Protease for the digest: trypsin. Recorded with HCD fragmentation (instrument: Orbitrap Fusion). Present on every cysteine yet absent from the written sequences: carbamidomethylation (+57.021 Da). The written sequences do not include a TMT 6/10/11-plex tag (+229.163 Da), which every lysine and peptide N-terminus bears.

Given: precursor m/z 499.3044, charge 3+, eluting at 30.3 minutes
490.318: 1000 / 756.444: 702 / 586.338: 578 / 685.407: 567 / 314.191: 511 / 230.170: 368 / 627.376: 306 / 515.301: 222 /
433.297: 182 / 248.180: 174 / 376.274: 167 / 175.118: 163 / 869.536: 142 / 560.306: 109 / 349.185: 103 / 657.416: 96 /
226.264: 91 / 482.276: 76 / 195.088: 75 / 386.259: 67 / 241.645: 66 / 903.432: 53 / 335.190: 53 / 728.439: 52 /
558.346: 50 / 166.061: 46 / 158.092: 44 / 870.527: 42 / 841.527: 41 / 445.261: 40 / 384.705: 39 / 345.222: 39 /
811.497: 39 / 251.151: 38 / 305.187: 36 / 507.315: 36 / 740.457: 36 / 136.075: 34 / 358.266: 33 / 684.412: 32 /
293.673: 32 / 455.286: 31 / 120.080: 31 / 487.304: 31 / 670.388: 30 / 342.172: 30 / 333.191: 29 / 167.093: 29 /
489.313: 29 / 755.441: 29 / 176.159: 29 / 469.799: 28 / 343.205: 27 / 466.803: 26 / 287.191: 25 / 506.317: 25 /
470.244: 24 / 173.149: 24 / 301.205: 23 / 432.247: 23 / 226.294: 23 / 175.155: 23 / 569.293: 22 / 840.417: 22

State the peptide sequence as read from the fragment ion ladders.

From precursor m/z 499.3044 and charge 3+, the neutral mass comes to 1494.891 Da.

Starting from water plus a proton (19.018), the y series reads from the C-terminus:
y1 376.274: +357.256 = K(+229.16)
y2 433.297: +57.023 = G
y3 490.318: +57.021 = G
y4 627.376: +137.058 = H
y5 740.457: +113.081 = L/I
y6 811.497: +71.040 = A
The last y ion falls 684.40 short of MH+, which corresponds to a stretch that the mass alone does not identify

Start at 1.007 (a proton) and follow the b series from the N-terminus:
b1 287.191: +286.184 = G with the terminal +229.16
b2 386.259: +99.068 = V
b3 515.301: +129.042 = E
b4 586.338: +71.037 = A
b5 685.407: +99.069 = V
b6 756.444: +71.037 = A

The peptide GVEAVAIHGGK is the match, with a theoretical mass of 1494.892 Da. Telling L from I takes more than these masses.

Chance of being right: 0.99
Identified fragments: 167.093 int HG-28, 195.088 int HG, 230.170 tag ion, 251.151 int IH, 287.191 b1, 314.191 y4^2+, 358.266 a2, 376.274 y1, 386.259 b2, 433.297 y2, 487.304 a3, 490.318 y3, 515.301 b3, 558.346 a4, 586.338 b4, 627.376 y4, 657.416 a5, 685.407 b5, 740.457 y5, 756.444 b6, 811.497 y6